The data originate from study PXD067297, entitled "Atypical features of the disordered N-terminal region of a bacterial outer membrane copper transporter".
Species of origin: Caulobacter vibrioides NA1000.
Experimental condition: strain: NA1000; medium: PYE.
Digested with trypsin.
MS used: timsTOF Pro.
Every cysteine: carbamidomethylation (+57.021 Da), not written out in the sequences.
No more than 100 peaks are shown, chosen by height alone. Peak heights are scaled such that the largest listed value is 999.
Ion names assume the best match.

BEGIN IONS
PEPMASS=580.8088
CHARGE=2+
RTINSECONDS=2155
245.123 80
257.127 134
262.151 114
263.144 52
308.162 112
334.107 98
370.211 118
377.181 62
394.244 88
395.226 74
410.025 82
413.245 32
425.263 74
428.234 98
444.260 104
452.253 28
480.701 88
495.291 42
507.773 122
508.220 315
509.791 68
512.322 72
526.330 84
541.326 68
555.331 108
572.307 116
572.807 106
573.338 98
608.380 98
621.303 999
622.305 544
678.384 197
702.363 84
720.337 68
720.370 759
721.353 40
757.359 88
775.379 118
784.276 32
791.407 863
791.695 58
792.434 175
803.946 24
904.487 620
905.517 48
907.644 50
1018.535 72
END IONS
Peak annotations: 621.303: y5; 791.407: y7; 720.370: y6; 904.487: y8; 622.305: y5 iso1; 508.220: y4; 257.127: b3; 507.773: y9-H2O²⁺; 370.211: b4; 262.151: y2; 334.107: internal MDS; 702.363: y6-H2O; 245.123: y2-NH3; 377.181: y3
Best match: GAQLAVLMDSR, probability 99%
Modified residues: none
Monoisotopic mass: 1159.6019 Da
Mass error: +1.0 ppm
Matched intensity: 65%
Protein: PDZ domain trypsin-like serine protease (CCNA_03396, A0A0H3CET4)
Residues: 385-395
Stretches of unproven order: G1-Q3, S10-R11